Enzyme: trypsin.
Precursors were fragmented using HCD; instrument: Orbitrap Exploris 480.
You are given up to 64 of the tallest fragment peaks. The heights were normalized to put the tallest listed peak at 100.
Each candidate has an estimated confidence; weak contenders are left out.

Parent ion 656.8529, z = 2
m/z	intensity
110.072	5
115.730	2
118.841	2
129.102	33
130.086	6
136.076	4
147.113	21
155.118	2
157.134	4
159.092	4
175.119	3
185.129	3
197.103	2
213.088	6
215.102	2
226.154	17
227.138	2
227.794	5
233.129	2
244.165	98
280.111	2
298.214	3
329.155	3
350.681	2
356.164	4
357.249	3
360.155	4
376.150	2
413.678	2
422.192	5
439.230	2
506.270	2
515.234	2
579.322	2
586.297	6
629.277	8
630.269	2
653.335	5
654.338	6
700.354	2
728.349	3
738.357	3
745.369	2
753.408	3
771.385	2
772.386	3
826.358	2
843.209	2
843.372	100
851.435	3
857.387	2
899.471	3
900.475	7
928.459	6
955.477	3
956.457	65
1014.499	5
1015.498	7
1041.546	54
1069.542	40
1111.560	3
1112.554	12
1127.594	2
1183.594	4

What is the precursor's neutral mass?
The value is 1311.691 Da, the product of (m/z − 1.00728) and 2.

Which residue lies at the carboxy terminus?
Lysine, i.e. K.

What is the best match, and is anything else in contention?
GRDWNVDLIPK (confidence 0.99)

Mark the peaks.
y1-H2O 129.102
y1-NH3 130.086
y1 147.113
imm. W 159.092
b2-NH3 197.103
int VD 215.102
y2-H2O 226.154
y2-NH3 227.138
y2 244.165
b3 329.155
b6-NH3++ 356.164
y3 357.249
b7-NH3++ 413.678
b7++ 422.192
b4 515.234
b5 629.277
a6 700.354
b6 728.349
b7 843.372
a8 928.459
b8 956.457
a9 1041.546
b9 1069.542
Probable co-eluting peptide: KAPDFVFYAPR/2 at m/z 655.85, with y1 175.119, y4 506.270, y5 653.335, y7 899.471, y8 1014.499, y9 1111.560